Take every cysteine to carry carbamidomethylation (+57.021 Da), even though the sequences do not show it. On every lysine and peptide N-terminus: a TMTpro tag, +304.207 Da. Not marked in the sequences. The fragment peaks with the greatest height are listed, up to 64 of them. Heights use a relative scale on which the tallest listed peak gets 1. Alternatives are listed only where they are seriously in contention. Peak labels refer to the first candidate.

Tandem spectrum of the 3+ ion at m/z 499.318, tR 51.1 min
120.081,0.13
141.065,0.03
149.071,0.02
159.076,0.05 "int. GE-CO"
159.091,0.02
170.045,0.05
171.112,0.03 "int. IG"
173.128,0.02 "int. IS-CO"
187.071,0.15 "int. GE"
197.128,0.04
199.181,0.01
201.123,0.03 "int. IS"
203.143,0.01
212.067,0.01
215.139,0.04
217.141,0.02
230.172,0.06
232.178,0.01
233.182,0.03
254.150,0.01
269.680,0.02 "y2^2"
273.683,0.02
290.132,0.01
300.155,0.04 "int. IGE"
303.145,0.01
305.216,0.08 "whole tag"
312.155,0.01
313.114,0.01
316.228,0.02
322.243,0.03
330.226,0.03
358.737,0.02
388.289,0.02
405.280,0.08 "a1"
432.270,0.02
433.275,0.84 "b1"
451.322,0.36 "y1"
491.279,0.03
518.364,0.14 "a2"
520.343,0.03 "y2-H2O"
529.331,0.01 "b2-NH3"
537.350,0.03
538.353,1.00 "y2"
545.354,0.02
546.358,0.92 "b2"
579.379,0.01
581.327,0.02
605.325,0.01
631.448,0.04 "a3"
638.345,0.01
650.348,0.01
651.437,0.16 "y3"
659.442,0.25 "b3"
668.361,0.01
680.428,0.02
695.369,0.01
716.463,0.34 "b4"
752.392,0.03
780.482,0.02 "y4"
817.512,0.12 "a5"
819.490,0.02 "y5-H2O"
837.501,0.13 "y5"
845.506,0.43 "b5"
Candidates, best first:
1. QIIGEISK (prob. 85%)
2. QLLGEISK (prob. 10%)
The sequence fits with Ile and with Leu.
Modified residues: only the fixed ones | Monoisotopic mass: 1494.9267 Da | Backbone bonds with an ion: 7 of 7 | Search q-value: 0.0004

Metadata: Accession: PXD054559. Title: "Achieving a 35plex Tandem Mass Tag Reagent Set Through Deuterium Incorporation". Origin (species): Homo sapiens. Conditions of this sample: material: cells. The digestion used trypsin. The technique used to fragment the peptides was HCD.